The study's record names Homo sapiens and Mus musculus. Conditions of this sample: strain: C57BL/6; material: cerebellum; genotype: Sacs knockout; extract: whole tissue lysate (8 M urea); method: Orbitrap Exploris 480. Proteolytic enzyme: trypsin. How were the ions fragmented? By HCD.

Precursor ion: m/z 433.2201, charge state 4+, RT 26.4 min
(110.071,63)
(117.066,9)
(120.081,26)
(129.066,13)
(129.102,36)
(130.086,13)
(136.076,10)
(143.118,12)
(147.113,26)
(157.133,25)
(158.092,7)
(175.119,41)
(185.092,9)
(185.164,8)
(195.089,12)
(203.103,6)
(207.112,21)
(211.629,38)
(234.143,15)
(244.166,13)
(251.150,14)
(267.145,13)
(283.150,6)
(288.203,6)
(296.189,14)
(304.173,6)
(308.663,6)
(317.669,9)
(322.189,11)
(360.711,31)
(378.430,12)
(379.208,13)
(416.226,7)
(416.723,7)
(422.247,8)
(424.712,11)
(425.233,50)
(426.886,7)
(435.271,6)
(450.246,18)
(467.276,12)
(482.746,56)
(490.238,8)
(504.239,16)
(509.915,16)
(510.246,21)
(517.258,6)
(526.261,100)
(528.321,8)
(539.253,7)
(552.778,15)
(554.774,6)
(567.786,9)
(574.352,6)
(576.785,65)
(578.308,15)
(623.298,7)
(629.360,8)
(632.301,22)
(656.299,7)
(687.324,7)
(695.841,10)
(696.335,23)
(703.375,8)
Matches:
#1 ALHGAQTSDEERFLR 99%
Modifications: none | Chemical formula: C73H116N24O25 | Monoisotopic mass: 1728.8543 Da | Error: -1.8 ppm | Explained intensity: 61% | Bond coverage: 12 of 14 | Protein: SRA stem-loop-interacting RNA-binding protein, mitochondrial (Slirp, Q9D8T7) | Species: Mus musculus | Neutral mass: 1728.851 Da | Residues the ladder does not order: A1-H3
What each peak is: 110.071 = imm. H | 120.081 = imm. F | 129.066 = int(GA) | 157.133 = a2+ | 158.092 = y1-NH3+ | 175.119 = y1+ | 195.089 = int(HG) | 251.150 = int(LH) | 288.203 = y2+ | 296.189 = y4++ | 304.173 = b3-H2O+ | 322.189 = b3+ | 360.711 = y5++ | 379.208 = b4+ | 416.226 = y6-H2O++ | 416.723 = y6-NH3++ | 425.233 = y6++ | 435.271 = y3+ | 450.246 = b5+ | 482.746 = y7++ | 517.258 = y8-H2O++ | 526.261 = y8++ | 567.786 = y9-H2O++ | 574.352 = y4-NH3+ | 576.785 = y9++ | 578.308 = b6+ | 632.301 = y10-NH3++ | 695.841 = y12-H2O++ | 696.335 = y12-NH3++